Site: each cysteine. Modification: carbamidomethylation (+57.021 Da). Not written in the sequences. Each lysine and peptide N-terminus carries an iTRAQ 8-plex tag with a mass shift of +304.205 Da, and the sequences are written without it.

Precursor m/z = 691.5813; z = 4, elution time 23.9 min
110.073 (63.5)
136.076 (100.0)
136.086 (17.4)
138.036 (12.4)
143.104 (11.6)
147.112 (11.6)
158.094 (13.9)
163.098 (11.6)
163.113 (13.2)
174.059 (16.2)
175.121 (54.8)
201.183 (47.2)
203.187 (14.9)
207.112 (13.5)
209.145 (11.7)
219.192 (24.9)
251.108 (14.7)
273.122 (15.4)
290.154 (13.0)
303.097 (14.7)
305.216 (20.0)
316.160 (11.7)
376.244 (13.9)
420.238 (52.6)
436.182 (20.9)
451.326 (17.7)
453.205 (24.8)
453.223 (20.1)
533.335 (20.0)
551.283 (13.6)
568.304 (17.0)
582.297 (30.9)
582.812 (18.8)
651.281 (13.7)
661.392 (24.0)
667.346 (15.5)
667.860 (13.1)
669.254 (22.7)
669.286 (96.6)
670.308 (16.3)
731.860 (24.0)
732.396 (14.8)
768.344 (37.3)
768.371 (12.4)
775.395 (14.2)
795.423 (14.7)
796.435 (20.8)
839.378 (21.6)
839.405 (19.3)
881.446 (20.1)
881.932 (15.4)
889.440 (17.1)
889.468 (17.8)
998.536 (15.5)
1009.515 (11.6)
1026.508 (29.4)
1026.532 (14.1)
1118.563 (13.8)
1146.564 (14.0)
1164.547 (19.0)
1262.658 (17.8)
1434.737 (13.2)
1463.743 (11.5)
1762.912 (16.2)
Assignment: DLQNNHHVAEIADYAVSEYDR
Assignment confidence: confident, 99%
Competing matches: n/a
Monoisotopic mass: 2762.3203 Da; Precursor mass error: -8.7 ppm; Share of listed intensity explained: 51%; Species: Arachis hypogaea; Neutral mass: 2762.296 Da; Residues whose order the peaks leave open: L2-Q3, I11-D13, S17-E18, Y19-D20
Interpreted peaks:
110.07 → imm H
136.08 → imm Y
158.09 → y1-NH3
175.12 → y1
273.12 → y2-NH3
420.24 → b1
436.18 → y3-NH3
453.21 → y3
582.30 → b7++
651.28 → y5-H2O
661.39 → b3
667.35 → b9++
669.29 → y5
731.86 → b10++
768.34 → y6
839.38 → y7
881.45 → b13++
889.47 → b5
998.54 → a6
1009.52 → b6-NH3
1026.53 → b6
1146.56 → b7-NH3
1262.66 → b8

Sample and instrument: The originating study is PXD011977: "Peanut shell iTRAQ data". The origin of the sample is Arachis hypogaea. Recorded for this sample: run type: fraction series; material: shell; extract: high-pH reversed-phase peptide fraction; itraq channels: mixed treatment conditions. The protein sample was treated with trypsin for digestion. Recorded on TripleTOF 5600.